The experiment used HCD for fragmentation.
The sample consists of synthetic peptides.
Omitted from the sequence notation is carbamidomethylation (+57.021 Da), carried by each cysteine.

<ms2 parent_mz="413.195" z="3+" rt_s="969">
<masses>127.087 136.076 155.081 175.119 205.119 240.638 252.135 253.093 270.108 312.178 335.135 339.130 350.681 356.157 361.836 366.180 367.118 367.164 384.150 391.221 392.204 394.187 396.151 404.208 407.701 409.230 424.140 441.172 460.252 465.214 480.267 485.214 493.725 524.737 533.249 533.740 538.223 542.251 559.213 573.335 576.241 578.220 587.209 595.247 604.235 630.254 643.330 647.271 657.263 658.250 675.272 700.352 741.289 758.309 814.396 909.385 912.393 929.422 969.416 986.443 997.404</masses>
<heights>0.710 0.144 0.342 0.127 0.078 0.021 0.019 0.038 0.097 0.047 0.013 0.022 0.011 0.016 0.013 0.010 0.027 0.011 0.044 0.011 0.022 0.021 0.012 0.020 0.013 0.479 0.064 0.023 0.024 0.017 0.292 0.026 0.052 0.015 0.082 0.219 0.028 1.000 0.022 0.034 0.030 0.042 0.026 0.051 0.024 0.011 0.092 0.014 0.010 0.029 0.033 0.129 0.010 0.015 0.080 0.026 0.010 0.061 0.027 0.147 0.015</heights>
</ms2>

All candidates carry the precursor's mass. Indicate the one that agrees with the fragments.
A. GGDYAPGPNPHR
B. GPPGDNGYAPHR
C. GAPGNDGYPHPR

Option B.

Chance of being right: 0.99
What each peak is: 542.251 is y10++, 127.087 is a2, 409.230 is y3, 155.081 is b2, 480.267 is y4, 533.740 is y10-NH3++, 986.443 is y9, 136.076 is imm. Y, 700.352 is y6, 175.119 is y1, 270.108 is internal-PGD, 643.330 is y5, 533.249 is y10-H2O++, 814.396 is y7, 205.119 is y3++, 929.422 is y8, 493.725 is y9++, 595.247 is b7, 312.178 is y2, 384.150 is internal-PGDN, 578.220 is b7-NH3, 538.223 is b6, 969.416 is y9-NH3, 485.214 is y9-NH3++, 604.235 is internal-PGDNGY, 441.172 is internal-PGDNG, 392.204 is y3-NH3, 240.638 is y4++, 394.187 is y11+++, 252.135 is b3, 465.214 is y8++, 758.309 is b8, 335.135 is internal-NGY, 407.701 is y7++, 361.836 is y10+++, 350.681 is y6++, 367.164 is internal-PPGD, 391.221 is y3-H2O, 741.289 is b8-NH3, 912.393 is y8-NH3